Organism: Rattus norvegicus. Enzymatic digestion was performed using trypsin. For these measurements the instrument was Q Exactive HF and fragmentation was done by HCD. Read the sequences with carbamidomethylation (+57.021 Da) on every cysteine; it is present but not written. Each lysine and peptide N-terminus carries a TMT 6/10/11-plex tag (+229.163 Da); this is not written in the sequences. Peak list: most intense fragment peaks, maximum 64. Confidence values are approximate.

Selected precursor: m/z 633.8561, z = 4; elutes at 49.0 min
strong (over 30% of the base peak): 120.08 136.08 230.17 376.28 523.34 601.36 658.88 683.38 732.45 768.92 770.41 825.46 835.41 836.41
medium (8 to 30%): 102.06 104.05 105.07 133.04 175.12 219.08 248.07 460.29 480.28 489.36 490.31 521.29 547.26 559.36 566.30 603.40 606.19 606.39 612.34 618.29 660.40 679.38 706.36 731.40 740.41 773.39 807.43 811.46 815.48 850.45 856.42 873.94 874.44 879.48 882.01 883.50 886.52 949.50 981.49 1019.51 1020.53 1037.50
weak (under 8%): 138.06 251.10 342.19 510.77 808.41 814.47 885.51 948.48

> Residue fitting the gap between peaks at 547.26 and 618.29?
That is a gap of 71.03, so it matches alanine (A) (residue mass 71.04).

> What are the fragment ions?
  376.28 y_1
  523.34 y_2
  768.92 b_10++
  770.41 y_4
  825.46 b_11++
  658.88 b_8++
  136.08 immonium Y
  601.36 b_7++
  230.17 cleaved tag
  683.38 y_3
  120.08 immonium F
  618.29 b_4
  740.41 b_9++
  547.26 b_3
  882.01 b_12++
  133.04 immonium C(cam)
  248.07 int SC
  883.50 y_5
  342.19 y_3++

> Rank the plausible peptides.
SDDALLKN(+0.98)YGLLSCFK
Match probability: 0.99

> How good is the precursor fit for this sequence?
theoretical_mz=633.8551; error=+1.5 ppm.

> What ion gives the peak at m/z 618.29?
m/z 618.29 = b_4; the first 4 residues (SDDA), charge 1+.

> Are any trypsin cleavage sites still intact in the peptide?
It contains 1, located after K7.

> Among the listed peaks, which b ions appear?
b3, b4, b7, b8, b9, b10, b11 and b12.